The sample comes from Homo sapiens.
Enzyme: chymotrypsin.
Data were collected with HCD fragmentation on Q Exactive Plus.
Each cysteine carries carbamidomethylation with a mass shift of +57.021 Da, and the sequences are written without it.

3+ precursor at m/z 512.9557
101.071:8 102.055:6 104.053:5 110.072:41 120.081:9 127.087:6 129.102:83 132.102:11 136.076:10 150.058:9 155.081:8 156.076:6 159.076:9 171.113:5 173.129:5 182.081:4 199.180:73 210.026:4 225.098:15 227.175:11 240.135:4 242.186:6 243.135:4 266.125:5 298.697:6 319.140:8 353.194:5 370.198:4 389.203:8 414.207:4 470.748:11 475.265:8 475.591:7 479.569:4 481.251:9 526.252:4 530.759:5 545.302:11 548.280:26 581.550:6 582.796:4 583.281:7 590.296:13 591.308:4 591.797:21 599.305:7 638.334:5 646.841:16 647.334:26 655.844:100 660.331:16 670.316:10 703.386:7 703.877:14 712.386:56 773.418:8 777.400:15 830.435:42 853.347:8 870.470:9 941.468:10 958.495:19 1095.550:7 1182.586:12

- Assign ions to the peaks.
  132.102: y1; 389.203: y3; 545.302: y4; 660.331: y5; 773.418: y6; 830.435: y7; 958.495: y8; 1095.550: y9; 548.280: y9(2+); 1182.586: y10; 591.797: y10(2+); 655.844: y11(2+); 712.386: y12(2+); 227.175: b2; 703.386: b12(2+); 243.135: y2-H2O; 941.468: y8-NH3; 470.748: y8-H2O(2+); 582.796: y10-H2O(2+); 583.281: y10-NH3(2+); 646.841: y11-H2O(2+); 647.334: y11-NH3(2+); 703.877: y12-NH3(2+); 199.180: a2; 171.113: int(GL); 225.098: int(SH); 242.186: int(IK); 266.125: int(HQ); 353.194: int(KSH); 414.207: int(RQE); 481.251: int(KSHQ); 101.071: immonium Q; 102.055: immonium E; 110.072: immonium H

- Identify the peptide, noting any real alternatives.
  * IIKSHQGLDRQEL	firm

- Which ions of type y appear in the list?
  y1, y3, y4, y5, y6, y7, y8, y9, y10, y11 and y12.

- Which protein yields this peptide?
  Fatty acid synthase (FASN, P49327), residues 2404 to 2416.

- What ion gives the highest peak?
  m/z: 655.844 | Ion: y11(2+) | Description: the last 11 residues (KSHQGLDRQEL), charge 2+

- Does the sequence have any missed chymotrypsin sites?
  Yes, 1; the enzyme did not cut after L8.